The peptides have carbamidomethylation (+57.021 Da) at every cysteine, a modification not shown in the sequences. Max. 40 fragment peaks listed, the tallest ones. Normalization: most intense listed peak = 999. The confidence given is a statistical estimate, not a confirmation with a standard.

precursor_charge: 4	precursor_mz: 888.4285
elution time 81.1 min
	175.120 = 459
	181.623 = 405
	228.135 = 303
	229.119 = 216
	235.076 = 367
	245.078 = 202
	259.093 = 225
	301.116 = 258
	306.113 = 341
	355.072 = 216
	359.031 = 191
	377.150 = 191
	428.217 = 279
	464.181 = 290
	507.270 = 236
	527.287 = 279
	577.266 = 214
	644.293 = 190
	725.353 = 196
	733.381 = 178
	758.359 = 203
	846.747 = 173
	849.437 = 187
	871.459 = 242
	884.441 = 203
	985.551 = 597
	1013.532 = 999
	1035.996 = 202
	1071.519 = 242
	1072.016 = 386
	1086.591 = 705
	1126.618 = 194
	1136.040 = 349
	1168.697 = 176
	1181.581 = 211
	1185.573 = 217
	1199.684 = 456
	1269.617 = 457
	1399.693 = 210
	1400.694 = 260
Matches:
- GAVAEVVEEEPAVEADEELEEEALPTDEAPQKK - 0.90
Modified residues: none; Calculated monoisotopic mass: 3549.6734 Da; Mass error: +3.2 ppm; Share of listed intensity explained: 41%; Bond coverage: 12 of 32; Protein: Small subunit processome component 20-like (Utp20, G3H683); Residues: 874-906; Organism: Cricetulus griseus; Residues whose order the peaks leave open: G1-V3, A4-E5, V7-E9, P11-A12, D16-E18, L19-A23, P25-K33
Interpreted peaks:
- y9, 1013.532
- y9^2+, 507.270
- y10, 1126.618
- y15^2+, 849.437
- y18^2+, 1035.996
- y19^2+, 1071.519
- y20^2+, 1136.040
- y21^2+, 1185.573
- y23^2+, 1269.617
- y23^3+, 846.747
- b3, 228.135
- b5, 428.217
- b6, 527.287
- b9, 884.441
- b12, 1181.581
- y19^2+ M+1, 1072.016

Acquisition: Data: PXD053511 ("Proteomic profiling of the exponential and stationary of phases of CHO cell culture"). Material from Cricetulus griseus was analysed. Sample conditions: strain: CHO-K1GS (non-antibody producing); material: cell pellet; medium: CD FortiCHO with 4 mM L-glutamine; treatment: cycloheximide before harvest; dose: 100 µg/ml for 5 min; time: 96 h (exponential phase). The protein sample was treated with trypsin for digestion. Mass spectrometer Orbitrap Eclipse, fragmentation HCD.